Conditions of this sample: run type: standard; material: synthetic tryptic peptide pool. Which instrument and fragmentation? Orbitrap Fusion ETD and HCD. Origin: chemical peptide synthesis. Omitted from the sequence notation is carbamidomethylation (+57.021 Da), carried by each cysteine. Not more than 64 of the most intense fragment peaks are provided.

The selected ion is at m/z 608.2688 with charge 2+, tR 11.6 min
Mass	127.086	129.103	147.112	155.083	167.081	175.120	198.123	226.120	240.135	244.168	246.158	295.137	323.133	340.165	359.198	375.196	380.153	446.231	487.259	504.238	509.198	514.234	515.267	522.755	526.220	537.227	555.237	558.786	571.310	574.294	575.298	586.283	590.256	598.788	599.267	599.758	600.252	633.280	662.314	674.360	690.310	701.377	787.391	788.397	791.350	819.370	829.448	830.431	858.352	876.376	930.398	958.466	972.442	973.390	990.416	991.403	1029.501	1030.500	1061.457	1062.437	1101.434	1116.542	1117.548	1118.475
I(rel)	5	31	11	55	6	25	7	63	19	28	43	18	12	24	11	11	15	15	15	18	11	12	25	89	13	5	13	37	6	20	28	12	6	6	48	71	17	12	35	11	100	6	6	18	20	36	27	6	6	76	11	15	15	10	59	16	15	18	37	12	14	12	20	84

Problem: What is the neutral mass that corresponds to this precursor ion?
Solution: First m/z − 1.00728, then × 2: 1214.523 Da.

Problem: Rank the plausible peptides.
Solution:
1. PGANGEGEEEAR: 0.99

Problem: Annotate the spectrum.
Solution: 690.31 y6 | 1118.48 y11 | 876.38 y8 | 599.76 precursor-NH3++ | 226.12 b3 | 990.42 y9 | 155.08 b2 | 599.27 precursor-H2O++ | 246.16 y2 | 1061.46 y10 | 175.12 y1 | 340.17 b4 | 504.24 y4 | 600.25 precursor-NH3++ iso1 | 991.40 y9 iso1 | 380.15 b5-NH3 | 633.28 y5 | 323.13 b4-NH3 | 375.20 y3 | 509.20 b6-NH3 | 973.39 y9-NH3 | 198.12 a3 | 858.35 y8-H2O | 127.09 a2

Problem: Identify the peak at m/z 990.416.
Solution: Ion: y9. m/z: 990.416. Corresponds to the last 9 residues (NGEGEEEAR), charge 1+.

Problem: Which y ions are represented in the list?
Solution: y1, y2, y3, y4, y5, y6, y8, y9, y10 and y11.